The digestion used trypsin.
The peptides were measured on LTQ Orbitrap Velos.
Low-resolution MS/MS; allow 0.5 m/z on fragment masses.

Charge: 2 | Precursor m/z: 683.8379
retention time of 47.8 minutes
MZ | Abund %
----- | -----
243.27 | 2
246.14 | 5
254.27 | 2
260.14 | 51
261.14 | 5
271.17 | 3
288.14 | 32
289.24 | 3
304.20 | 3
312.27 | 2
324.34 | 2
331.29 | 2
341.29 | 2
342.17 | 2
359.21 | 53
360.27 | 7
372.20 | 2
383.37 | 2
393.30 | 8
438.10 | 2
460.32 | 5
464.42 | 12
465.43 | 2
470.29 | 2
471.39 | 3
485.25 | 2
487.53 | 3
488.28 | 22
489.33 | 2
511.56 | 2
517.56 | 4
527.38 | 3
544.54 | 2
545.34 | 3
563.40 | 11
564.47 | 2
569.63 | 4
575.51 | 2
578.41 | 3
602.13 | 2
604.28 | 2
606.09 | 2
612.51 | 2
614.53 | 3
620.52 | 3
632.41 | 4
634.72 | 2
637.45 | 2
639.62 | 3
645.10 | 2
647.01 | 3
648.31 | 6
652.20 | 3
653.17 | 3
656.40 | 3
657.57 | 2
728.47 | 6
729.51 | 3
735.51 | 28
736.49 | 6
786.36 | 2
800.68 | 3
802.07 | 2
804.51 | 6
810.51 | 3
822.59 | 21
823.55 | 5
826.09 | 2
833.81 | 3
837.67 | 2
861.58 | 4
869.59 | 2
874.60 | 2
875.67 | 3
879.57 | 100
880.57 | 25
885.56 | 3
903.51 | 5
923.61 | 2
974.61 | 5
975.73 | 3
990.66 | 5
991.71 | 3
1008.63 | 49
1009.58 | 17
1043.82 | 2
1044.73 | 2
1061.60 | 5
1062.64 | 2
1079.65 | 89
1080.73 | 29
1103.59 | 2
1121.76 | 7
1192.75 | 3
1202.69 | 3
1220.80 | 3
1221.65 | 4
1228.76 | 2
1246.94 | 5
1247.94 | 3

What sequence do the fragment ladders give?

The uncharged mass of the precursor at m/z 683.8379 (2+) is 1365.661 Da.

Starting from water plus a proton (19.018), the y series reads from the C-terminus:
y? 393.30: +374.28 = a gap, left open
y? 464.42: +71.12 = A
y? 563.40: +98.98 = V
y? 735.51: +172.11 = a gap that may be A + T, or D + G (this step gives no order)
y? 822.59: +87.08 = S
y? 879.57: +56.98 = G
y? 1008.63: +129.06 = E
y? 1079.65: +71.02 = A
y? 1192.75: +113.10 = L/I
Subtract the last y ion from the whole peptide (MH+): 173.92 = tentatively S + S

Starting from a proton (1.007), the b series reads from the N-terminus:
b2 288.14: +287.13 = a gap that may be M + R, or T + W (this step gives no order)
b3 359.21: +71.07 = A
b4 488.28: +129.07 = E
b5 545.34: +57.06 = G
b6 632.41: +87.07 = S
b? 903.51: +271.10 = a gap that may be D + R (this step gives no order)
b? 974.61: +71.10 = A
b? 1220.80: +246.19 = a gap that may be D + M, or F + V, or M(+15.99) + V (this step gives no order)
Delta (MH+ - H2O - last b): 127.86 = K/Q

Reading, N- to C-terminus: [gap 173.92]LAEGS[gap 172.11]VA[gap 246.19](K/Q) (unresolved stretches are given as masses). Any L could be I.

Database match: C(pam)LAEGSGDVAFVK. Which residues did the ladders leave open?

C(pam) weighs 174.046, for the gap of 173.92.
GD weighs 172.048, for the gap of 172.11.
FV weighs 246.137, for the gap of 246.19.
Whole peptide: calculated 1365.660 Da, measured 1365.661.

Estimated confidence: probable, 90%
Assignments:
  260.14 a2
  288.14 b2
  331.29 a3
  341.29 b3-H2O
  359.21 b3
  360.27 b3 13C
  393.30 y3
  460.32 a4
  464.42 y4
  465.43 y4 13C
  470.29 b4-H2O
  488.28 b4
  489.33 b4 13C
  527.38 b5-H2O
  545.34 b5
  563.40 y5
  564.47 y5 13C
  632.41 b6
  735.51 y7
  736.49 y7 13C
  786.36 b8-H2O
  822.59 y8
  823.55 y8 13C
  861.58 y9-H2O
  879.57 y9
  880.57 y9 13C
  885.56 b9-H2O
  903.51 b9
  974.61 b10
  975.73 b10 13C
  990.66 y10-H2O
  991.71 y10-H2O 13C
  1008.63 y10
  1009.58 y10 13C
  1061.60 y11-H2O
  1079.65 y11
  1080.73 y11 13C
  1103.59 b11-H2O
  1192.75 y12
  1202.69 b12-H2O
  1220.80 b12